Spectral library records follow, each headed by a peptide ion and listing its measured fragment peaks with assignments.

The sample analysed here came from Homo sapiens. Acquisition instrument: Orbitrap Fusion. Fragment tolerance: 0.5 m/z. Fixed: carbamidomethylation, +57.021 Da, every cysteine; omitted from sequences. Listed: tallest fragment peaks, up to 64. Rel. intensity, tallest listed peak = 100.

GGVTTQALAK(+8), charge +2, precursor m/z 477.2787
110.1:100;740.4:97 y7;285.1:93;129.1:82;137.1:65 y1-H2O;639.4:64 y6;406.2:55;403.2:53;
155.1:52 y1;339.3:52 y3;291.2:51;268.1:50;402.2:49;226.1:48 y2;352.8:45;410.3:42 y4;
120.1:41;257.1:40;741.4:40 y7+i;166.0:38;538.3:37 y5;130.1:37;301.1:37;173.1:36;
147.1:36;101.1:34;668.2:34;537.3:34;269.1:33;185.1:30;212.1:29;610.3:29;
201.1:27;230.1:26;313.2:26;521.2:25 y5-NH3;286.1:24;214.1:24 b3;175.1:23;508.3:22;
416.1:22 b5;258.2:21;234.2:21;136.1:21;315.1:21 b4;640.4:20 y6+i;515.2:19;102.1:18;
459.5:18;216.1:18;157.1:17;398.2:17 b5-H2O;331.2:17;169.1:16;171.0:16;384.1:16;
497.3:16;159.1:16;145.1:16;187.1:16;539.3:15 y5+i;404.2:15;520.3:15;389.2:15
P(correct): 99%

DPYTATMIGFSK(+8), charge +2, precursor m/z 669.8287
136.1:100 imm(Y);185.1:56 a2;446.2:40 y4;963.5:39 y9;213.0:39 b2;120.1:34 imm(F);862.4:34 y8;791.4:29 y7;
137.1:29;242.1:21 y2;559.3:21 y5;233.1:20;389.1:18 y3;690.3:16 y6;159.0:16;964.4:15 y9+i;
1126.5:14 y10;155.1:14 y1;863.5:13 y8+i;167.0:13;603.4:13;459.2:13 b4-H2O;358.1:13 b3-H2O;792.4:13 y7+i;
187.1:13;376.1:13 b3;169.1:12;344.1:11;201.1:11;183.1:11;196.0:11;249.1:11;
691.4:11;387.1:10;359.1:10;234.1:10;129.1:10;261.1:10;447.2:9 y4+i;197.1:9;
1127.5:9 y10+i;585.9:9;173.1:9;272.1:9;560.4:9 y5+i;171.1:9;256.0:9;477.2:9 b4;
286.1:8;175.1:8;530.2:8 b5-H2O;170.1:8;230.1:8;217.1:8;973.4:8;377.1:8;
157.0:8;224.0:8 y2-H2O;330.2:8;362.1:7;974.4:7;247.0:7;218.1:7;274.1:7
P(correct): 99%

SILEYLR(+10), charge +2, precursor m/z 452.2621
173.1:100 a2;703.4:57 y5;590.3:22 y4;461.3:22 y3;185.1:20 y1;704.3:19 y5+i;201.1:14 b2;174.1:10;
243.1:9;280.2:9 y2-H2O;136.0:7 imm(Y);215.1:7;128.1:6;443.2:6;406.2:5;591.3:5 y4+i;
249.1:5;572.3:4 y4-H2O;120.1:4;702.5:4;167.1:4 y1-H2O;632.4:4;383.2:4;298.2:4 y2;
159.0:4;462.2:3 y3+i;547.3:3;660.4:3;277.1:3;685.3:3 y5-H2O;484.2:3;244.1:3;
597.3:3;235.1:2;265.0:2;731.5:2;122.1:2;589.5:2;293.1:2;199.1:2;
187.1:2;460.3:2;155.0:2;573.2:2;105.1:2;426.2:2;759.4:1;667.3:1;
202.1:1;137.1:1;686.4:1;444.3:1;129.1:1;440.2:1;268.1:1;170.0:1;
407.1:1;184.1:1;519.3:1;388.2:1;172.4:1
P(correct): 99%

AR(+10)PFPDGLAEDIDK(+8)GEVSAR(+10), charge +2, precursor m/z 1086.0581
694.4:100 b6;1477.7:71 y14;764.4:64 y7;1478.7:52 y14+i;1077.5:36;1076.9:35 prec-H2O(2+);1407.6:32 b13;927.8:26;
695.3:25 b6+i;992.5:21 y9;1179.4:19 b11;238.1:19 b2;928.5:19;1475.7:18;892.1:17;221.1:16 b2-NH3;
1408.6:14 b13+i;185.1:14 y1;597.3:13;765.3:13 y7+i;442.2:13 y4;845.6:13 y16(2+);1068.4:11;1543.7:11 b14;
693.3:11;1476.7:10;1180.5:10 b11+i;1479.5:10;1368.6:9;993.4:9 y9+i;1176.6:9;622.3:8;
763.4:8 b14-H2O(2+);964.6:8;1107.5:8 y10;482.3:8 b4;1370.6:8;836.5:8;1369.7:7;301.1:7;
1064.5:7 b10;262.1:7;897.5:7;893.0:7;1933.8:7 y18;223.2:6;362.2:6;1533.8:6;
827.4:6;1575.6:6;857.4:6;251.1:6;1934.7:6 y18+i;1534.9:6;201.1:6;1608.6:6;
1460.6:6;958.5:6;1041.5:5 y19-H2O(2+);837.6:5;1544.7:5 b14+i;1690.8:5;1291.6:5 y12-NH3+i;1290.6:5 y12-NH3
P(correct): 99%

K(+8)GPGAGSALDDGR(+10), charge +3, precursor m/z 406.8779
242.2:100 y2;472.2:53 y4;357.1:43 y3;185.1:27 y1;634.3:23 b8;167.1:20 y1-H2O;585.3:20 y5;545.2:18 b7-H2O;
120.1:17;137.2:16;563.3:15 b7;224.1:13 y2-H2O;283.1:13;616.3:13 b8-H2O;221.1:12;473.1:12 y4+i;
688.2:11;241.1:11;129.1:10;413.3:9;122.1:9;419.2:9 b5;606.3:9;155.1:8;
476.2:8 b6;322.2:8;226.2:8;294.9:7;370.1:7;157.1:7;454.2:7 y4-H2O;255.1:7;
559.2:7;635.3:7 b8+i;348.2:6 b4;423.2:6;586.2:6 y5+i;409.2:6;340.2:6 y3-NH3;179.1:6;
444.2:6;259.2:6;284.1:6;564.2:5 b7+i;352.1:5;301.2:5;458.2:5;441.3:5;
339.2:5;358.2:5 y3+i;243.1:5;391.2:5;212.0:5;588.3:5;127.1:5;195.0:5;
471.2:5;480.3:5;321.2:5;278.1:5;249.1:5;395.2:5;268.3:5;201.1:5
P(correct): 99%